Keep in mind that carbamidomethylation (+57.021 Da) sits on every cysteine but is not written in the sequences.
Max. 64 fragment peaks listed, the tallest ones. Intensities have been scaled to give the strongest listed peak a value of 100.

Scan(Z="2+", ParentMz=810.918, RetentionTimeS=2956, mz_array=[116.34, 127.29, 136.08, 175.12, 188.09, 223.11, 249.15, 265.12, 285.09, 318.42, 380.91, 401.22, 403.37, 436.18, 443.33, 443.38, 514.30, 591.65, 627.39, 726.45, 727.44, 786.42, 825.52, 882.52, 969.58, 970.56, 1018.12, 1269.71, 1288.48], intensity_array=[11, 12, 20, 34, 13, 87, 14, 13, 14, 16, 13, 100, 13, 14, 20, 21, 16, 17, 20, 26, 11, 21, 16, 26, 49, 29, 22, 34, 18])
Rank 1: SYTANDSGVVLLPER
Assignment confidence: 99%
Modifications: none
Cleavages seen: 7 of 14
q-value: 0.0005
Source protein: Periplasmic binding protein domain-containing protein (HMPREF9195_00529, A0AA87NTS4)
Order taken from the database: S1-D6, S7-G8, P13-E14
Ions assigned:
401.22: y3
223.11: a2
969.58: y9
175.12: y1
726.45: y6
627.39: y5
136.08: immonium Y
514.30: y4
825.52: y7
265.12: int. YT

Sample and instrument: The sample: material: cell pellet. The protease here was trypsin. Data were collected on Q Exactive.